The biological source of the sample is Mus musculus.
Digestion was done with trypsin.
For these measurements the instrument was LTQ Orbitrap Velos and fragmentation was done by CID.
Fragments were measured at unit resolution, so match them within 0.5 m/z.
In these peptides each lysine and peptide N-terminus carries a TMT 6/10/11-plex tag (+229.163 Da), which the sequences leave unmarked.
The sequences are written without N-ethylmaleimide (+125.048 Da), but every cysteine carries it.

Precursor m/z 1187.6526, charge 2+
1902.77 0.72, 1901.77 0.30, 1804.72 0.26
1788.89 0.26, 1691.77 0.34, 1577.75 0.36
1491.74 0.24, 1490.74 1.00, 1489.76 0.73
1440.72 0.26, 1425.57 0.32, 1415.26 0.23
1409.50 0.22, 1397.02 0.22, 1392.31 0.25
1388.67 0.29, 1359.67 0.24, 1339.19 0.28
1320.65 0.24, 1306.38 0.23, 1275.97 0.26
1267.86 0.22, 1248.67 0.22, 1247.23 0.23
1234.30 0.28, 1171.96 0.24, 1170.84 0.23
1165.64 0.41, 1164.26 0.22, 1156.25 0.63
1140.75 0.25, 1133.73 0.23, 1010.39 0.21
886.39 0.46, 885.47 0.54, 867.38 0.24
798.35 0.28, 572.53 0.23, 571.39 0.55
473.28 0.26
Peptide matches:
- IIDINSPGPCYFLNPK (90%)
Mods: only the fixed ones
Bonds covered: 5 of 15
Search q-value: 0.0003
Protein: Protein CIMAP1C (CIMAP1C, Q810P2)
Location: 79-94
Taxon: Mus musculus
Ion assignments: 473.28 [y2] | 571.39 [b3] | 572.53 [b3 isotope] | 798.35 [b5] | 867.38 [b6-H2O] | 885.47 [b6] | 1010.39 [y6] | 1489.76 [y10] | 1901.77 [b14]